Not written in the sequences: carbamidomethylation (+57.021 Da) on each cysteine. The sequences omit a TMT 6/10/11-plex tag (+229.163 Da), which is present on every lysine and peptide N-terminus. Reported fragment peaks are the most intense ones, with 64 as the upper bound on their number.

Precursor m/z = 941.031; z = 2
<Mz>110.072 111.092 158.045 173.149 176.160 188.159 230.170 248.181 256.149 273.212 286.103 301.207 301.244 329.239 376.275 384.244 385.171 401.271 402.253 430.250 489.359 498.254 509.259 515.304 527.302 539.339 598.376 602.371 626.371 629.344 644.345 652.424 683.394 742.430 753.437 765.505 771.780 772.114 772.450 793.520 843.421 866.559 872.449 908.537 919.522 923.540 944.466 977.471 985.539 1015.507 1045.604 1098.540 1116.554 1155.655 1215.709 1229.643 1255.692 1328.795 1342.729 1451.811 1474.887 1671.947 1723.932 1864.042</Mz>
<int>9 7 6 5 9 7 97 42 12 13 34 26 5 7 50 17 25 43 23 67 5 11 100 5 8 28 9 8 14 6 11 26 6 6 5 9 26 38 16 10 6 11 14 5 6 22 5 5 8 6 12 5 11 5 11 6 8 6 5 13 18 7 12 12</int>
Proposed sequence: AEPVGCTATILYK [0.99]
Mods: only the fixed ones
Elemental formula: C79[13C]8H143N17[15N]2O24S
Matched intensity: 42%
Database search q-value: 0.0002
Protein: Probable manganese-dependent inorganic pyrophosphatase (ppaC, P65752)
Residues: 113-125
Observed mass: 1880.047 Da
Residues the ladder does not order: none
Fragment assignments:
mz,ion
376.275,y1
539.339,y2
652.424,y3
765.505,y4
866.559,y5
1255.692,y9
1451.811,y11
301.207,b1
430.250,b2
527.302,b3
626.371,b4
683.394,b5
843.421,b6
944.466,b7
1015.507,b8
1116.554,b9
1229.643,b10
1342.729,b11
1098.540,b9-H2O
273.212,a1
402.253,a2
598.376,a4
230.170,tag ion

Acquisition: Organism: Staphylococcus aureus. Sample details: tmt mix: ticagrelor doses and temperatures (2D thermal proteome profiling). The peptides come from proteins digested with trypsin. Instrument of acquisition: Q Exactive.